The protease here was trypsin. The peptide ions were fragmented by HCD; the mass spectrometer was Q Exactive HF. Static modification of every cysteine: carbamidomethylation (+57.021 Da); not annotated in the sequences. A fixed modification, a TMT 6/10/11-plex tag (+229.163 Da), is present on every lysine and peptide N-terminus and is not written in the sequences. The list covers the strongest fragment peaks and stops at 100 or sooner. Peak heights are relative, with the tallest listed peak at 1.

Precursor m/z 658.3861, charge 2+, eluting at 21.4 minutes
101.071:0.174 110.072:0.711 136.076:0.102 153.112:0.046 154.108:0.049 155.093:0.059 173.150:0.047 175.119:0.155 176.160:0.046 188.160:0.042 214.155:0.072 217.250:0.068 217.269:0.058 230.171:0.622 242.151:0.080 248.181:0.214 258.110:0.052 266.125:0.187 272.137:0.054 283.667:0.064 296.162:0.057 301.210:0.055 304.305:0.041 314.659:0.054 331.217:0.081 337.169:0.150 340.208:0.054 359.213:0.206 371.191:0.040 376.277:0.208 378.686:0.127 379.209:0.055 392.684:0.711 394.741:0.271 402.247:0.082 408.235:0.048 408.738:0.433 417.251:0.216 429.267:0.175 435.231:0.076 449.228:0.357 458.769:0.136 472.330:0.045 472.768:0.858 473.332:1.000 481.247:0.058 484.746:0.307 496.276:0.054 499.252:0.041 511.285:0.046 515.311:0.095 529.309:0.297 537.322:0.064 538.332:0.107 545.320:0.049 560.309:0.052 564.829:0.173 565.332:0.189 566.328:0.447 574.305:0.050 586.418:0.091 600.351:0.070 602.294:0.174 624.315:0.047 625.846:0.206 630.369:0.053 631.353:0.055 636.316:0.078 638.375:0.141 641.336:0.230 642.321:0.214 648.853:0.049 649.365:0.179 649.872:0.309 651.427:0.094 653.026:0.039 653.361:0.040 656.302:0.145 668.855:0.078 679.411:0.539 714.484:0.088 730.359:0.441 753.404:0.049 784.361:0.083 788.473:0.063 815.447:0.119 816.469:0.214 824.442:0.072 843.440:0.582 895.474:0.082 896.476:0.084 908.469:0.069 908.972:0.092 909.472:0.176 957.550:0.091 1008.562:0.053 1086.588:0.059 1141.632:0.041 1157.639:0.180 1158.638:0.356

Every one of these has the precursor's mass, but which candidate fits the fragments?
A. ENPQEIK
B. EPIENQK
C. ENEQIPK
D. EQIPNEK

It's C: ENEQIPK. Matched b and y ion counts: 3 for A, 3 for B, 9 for C and 4 for D.

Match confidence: 95%
Peaks accounted for: 101.071 (Q immonium); 230.171 (cleaved tag); 331.217 (a1); 359.213 (b1); 371.191 (int. EQI); 376.277 (y1); 473.332 (y2); 574.305 (a3); 586.418 (y3); 602.294 (b3); 649.872 (parent-NH3++); 714.484 (y4); 730.359 (b4); 815.447 (a5); 843.440 (b5); 957.550 (y6)